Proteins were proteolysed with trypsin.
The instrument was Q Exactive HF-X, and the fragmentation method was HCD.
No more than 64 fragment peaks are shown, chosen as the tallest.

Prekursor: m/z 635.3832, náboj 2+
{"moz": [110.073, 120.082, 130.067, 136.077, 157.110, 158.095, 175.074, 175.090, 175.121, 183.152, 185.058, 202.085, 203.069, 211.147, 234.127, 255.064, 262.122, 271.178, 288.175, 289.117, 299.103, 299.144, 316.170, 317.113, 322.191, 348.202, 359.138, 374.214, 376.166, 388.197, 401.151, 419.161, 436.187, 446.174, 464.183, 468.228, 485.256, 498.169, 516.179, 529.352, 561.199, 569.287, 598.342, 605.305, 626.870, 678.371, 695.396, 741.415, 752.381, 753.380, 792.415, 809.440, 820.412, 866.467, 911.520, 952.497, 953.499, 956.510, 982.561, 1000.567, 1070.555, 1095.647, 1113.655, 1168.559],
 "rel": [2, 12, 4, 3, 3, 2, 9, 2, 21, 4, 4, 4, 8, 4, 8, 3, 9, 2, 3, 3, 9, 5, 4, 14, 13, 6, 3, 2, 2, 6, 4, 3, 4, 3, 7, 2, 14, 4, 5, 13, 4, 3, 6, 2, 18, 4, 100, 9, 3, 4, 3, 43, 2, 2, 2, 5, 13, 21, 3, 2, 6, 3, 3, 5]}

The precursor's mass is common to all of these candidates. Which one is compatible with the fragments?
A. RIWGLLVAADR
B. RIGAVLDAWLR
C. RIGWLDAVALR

Best fit: C

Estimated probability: 99%
What each peak is:
175.121 → y(1)
626.870 → precursor-NH3²⁺
529.352 → y(5)
741.415 → b(6)
982.561 → b(9)
157.110 → y(1)-H2O
1113.655 → y(10)
1095.647 → b(10)
911.520 → b(8)
158.095 → y(1)-NH3
271.178 → y(2)-NH3
1000.567 → y(9)